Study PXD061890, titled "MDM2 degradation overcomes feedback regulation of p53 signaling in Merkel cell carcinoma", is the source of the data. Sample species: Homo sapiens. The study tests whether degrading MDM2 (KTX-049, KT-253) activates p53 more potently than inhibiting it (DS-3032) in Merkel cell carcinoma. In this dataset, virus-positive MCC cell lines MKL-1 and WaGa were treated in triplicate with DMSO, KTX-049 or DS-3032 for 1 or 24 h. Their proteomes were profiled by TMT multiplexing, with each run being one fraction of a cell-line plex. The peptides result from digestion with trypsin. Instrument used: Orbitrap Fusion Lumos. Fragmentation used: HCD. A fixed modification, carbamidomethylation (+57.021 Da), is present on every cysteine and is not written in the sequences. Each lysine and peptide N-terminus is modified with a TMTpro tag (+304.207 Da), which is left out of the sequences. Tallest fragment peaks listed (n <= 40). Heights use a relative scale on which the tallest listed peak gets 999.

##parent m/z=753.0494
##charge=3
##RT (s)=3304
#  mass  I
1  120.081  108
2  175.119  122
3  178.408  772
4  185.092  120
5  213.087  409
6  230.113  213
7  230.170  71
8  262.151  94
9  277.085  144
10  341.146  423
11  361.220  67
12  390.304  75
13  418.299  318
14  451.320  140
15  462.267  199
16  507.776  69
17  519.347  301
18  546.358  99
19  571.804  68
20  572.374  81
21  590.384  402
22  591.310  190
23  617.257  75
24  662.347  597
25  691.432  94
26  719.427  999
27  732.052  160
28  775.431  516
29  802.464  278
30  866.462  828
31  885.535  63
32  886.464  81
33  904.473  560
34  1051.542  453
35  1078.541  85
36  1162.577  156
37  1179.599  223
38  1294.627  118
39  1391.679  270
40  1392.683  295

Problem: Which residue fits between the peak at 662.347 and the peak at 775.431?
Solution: Peak-to-peak difference 113.084; matches leucine or isoleucine (L/I), residue mass 113.084.

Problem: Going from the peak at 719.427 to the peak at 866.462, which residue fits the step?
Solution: The difference is 147.035, which corresponds to methionine (M) with oxidation, residue mass 147.035.

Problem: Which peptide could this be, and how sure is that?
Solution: LTAEM(+15.99)PDQFEIAETVSR 99%

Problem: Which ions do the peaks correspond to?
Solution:
- immonium F, 120.081
- y1+, 175.119
- int PD-CO, 185.092
- int PD, 213.087
- y2+, 262.151
- int EM(+15.99), 277.085
- int PDQ, 341.146
- y3+, 361.220
- a1+, 390.304
- b1+, 418.299
- y4+, 462.267
- b2+, 519.347
- b3-H2O+, 572.374
- b3+, 590.384
- y5+, 591.310
- int PDQFE, 617.257
- y6+, 662.347
- a4+, 691.432
- b4+, 719.427
- y7+, 775.431
- b5-CH4SO+, 802.464
- b5+, 866.462
- y8-H2O+, 886.464
- y8+, 904.473
- y9+, 1051.542
- b7+, 1078.541
- y10-NH3+, 1162.577
- y10+, 1179.599
- y11+, 1294.627
- y12+, 1391.679
- y12+ isotope, 1392.683